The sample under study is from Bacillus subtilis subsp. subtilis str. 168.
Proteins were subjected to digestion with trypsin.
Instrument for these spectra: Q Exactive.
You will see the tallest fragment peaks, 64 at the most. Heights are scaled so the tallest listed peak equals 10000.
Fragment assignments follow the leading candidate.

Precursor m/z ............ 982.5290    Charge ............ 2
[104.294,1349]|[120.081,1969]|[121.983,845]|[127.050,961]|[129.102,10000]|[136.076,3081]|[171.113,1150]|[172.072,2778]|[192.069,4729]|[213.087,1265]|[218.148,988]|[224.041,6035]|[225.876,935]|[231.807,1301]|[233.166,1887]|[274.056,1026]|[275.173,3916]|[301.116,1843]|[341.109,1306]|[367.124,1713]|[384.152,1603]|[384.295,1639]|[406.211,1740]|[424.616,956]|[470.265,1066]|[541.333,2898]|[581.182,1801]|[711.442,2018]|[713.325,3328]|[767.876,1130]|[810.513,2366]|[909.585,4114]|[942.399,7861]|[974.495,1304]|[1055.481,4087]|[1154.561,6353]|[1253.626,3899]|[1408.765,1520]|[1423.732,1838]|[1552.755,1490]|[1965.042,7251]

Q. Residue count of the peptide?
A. 20 amino acid residues.

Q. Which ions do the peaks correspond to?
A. y2 218.15, y3 275.17, y4 406.21, y7 713.33, y10 942.40, y11 1055.48, y12 1154.56, y13 1253.63, y15 1423.73, y16 1552.76, b5 541.33, b7 711.44, b8 810.51, b9 909.59, y1-H2O 129.10, y16-H2O^2 767.88, int. LG 171.11, immonium Y 136.08

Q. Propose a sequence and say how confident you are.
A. KLGIEGLVVIGGDGSYMGAK
ID confidence: 99%
Other possibilities: nothing close

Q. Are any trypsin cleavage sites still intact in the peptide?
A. Missed sites: 1, after K1.

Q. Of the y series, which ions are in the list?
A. y2, y3, y4, y7, y10, y11, y12, y13, y15 and y16.

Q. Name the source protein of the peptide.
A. ATP-dependent 6-phosphofructokinase (pfkA, O34529), residues 91 to 110.

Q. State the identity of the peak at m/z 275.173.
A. m/z 275.173 is identified as y3, representing the last 3 residues (GAK), charge 1+.